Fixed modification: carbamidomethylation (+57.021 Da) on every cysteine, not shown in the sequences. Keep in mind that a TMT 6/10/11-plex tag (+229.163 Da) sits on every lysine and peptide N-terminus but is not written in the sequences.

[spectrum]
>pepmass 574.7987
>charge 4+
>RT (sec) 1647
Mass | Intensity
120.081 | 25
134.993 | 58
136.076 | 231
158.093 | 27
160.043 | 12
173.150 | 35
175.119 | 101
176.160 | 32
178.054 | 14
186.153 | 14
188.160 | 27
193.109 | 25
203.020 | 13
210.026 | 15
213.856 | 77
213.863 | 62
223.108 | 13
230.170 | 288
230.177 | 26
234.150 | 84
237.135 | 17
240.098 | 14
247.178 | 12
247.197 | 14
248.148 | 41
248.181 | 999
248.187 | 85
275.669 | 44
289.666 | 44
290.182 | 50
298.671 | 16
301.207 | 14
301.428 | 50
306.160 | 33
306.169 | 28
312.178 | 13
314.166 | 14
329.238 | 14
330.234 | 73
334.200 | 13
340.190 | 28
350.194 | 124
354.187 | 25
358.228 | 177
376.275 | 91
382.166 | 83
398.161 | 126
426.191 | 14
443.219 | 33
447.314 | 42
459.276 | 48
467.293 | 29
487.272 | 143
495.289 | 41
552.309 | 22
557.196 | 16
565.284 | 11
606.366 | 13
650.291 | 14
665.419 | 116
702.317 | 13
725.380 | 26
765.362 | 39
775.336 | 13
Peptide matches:
#1 QHTEQEASYGRDAFAK 90%
Modified residues: only the fixed ones; Formula: C94[13C]8H156N26[15N]2O32; Explained intensity: 31%; Bond coverage: 7 of 15; Source protein: Unconventional myosin-Id (Myo1d, Q5SYD0); Location: 330-345; Residues the ladder does not order: Q5-D12, A13-F14
Fragment annotation: 376.275 y1 +K, 447.314 y2 +A, 665.419 y4 +AF, 358.228 b1 +Q, 495.289 b2 +H, 248.148 b2++, 298.671 b3++ +T, 725.380 b4 +E, 289.666 b3-H2O++, 354.187 b4-H2O++, 330.234 a1, 467.293 a2, 120.081 imm(F), 136.076 imm(Y), 230.170 tag ion

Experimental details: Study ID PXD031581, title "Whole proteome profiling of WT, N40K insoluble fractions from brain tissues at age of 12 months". Sample organism: Mus musculus. Sample details: run type: fraction series; material: hippocampus; time: 12 months of age; extract: RIPA-insoluble fraction (8 M urea, 2% SDS); tmt mix: wild type and N40K transgenic; fraction: 33. Proteolysis was carried out with trypsin. Peptides were fragmented with HCD and the spectra were recorded on Q Exactive HF.